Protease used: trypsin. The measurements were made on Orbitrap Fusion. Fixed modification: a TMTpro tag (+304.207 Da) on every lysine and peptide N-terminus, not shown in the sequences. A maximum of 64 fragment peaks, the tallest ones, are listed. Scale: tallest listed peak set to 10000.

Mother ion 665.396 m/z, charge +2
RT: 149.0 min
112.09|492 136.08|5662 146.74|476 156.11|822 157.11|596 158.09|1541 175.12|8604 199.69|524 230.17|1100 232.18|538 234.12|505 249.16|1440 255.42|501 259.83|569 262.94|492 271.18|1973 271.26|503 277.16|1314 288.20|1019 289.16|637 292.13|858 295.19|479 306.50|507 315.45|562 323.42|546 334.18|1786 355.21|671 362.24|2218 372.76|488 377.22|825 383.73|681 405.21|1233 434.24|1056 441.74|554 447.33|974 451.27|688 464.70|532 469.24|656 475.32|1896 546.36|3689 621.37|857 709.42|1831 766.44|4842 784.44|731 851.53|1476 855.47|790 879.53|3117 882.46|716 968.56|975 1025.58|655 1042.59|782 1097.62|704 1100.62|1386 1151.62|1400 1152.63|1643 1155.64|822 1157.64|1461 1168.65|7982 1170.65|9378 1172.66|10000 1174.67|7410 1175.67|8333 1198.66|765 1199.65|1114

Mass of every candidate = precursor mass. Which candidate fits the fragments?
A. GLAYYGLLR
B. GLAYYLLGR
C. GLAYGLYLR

The answer is C. The counts of b and y ions that match are 11 for A, 9 for B and 14 for C.

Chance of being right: 0.99
Peak identities:
y1	175.12
immonium Y	136.08
b5	766.44
b3	546.36
b6	879.53
b1	362.24
y2-NH3	271.18
b2	475.32
b4	709.42
int. YGL	334.18
y1-NH3	158.09
a6	851.53
int. LAYG	405.21
y3-NH3	434.24
y2	288.20
y8	968.56
a2	447.33
int. AYG	292.13
y5	621.37
y7	855.47
b7	1042.59
y6	784.44
y3	451.27
y1-H2O	157.11
immonium R-NH3	112.09